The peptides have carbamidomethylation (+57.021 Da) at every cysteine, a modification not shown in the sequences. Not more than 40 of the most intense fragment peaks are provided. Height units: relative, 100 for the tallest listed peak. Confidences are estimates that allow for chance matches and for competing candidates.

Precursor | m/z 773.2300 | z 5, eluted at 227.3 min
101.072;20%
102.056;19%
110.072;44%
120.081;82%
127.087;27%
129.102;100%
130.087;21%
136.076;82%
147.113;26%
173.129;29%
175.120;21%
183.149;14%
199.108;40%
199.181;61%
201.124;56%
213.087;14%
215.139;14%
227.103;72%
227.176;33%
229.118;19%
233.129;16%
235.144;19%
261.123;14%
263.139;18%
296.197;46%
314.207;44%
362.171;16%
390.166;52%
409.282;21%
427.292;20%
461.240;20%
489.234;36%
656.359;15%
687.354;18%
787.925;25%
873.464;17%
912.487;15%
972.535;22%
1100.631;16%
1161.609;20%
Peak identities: 147.113 -> y1, 873.464 -> y7, 972.535 -> y8, 1100.631 -> y9, 787.925 -> y13++, 912.487 -> y23+++, 227.176 -> b2, 314.207 -> b3, 427.292 -> b4, 129.102 -> y1-H2O, 130.087 -> y1-NH3, 296.197 -> b3-H2O, 409.282 -> b4-H2O, 199.181 -> a2, 362.171 -> int. PYT, 390.166 -> int. PEY, 461.240 -> int. VPYT, 489.234 -> int. PEYV, 101.072 -> imm. Q, 102.056 -> imm. E, 110.072 -> imm. H, 136.076 -> imm. Y
Candidate: LLSLLPEYVVPYTIHLLAHDPDYVKVQDIEQLK, 0.90
Elemental formula: C182H285N41O51 | Precursor error: +4.3 ppm | Matched intensity: 60% | Protein: Sister chromatid cohesion protein PDS5 homolog B (PDS5B, Q9NTI5) | Taxon: Homo sapiens | Residues whose order the peaks leave open: L5-V10, P11-D20, P21-V24, Q27-L32

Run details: Species sampled: Homo sapiens. Experimental condition: material: peripheral blood mononuclear cells; treatment: untreated control; extract: nuclear proteins; method: Q Exactive LC-MS/MS. Enzymatic digestion was performed using trypsin. The method of fragmentation was HCD.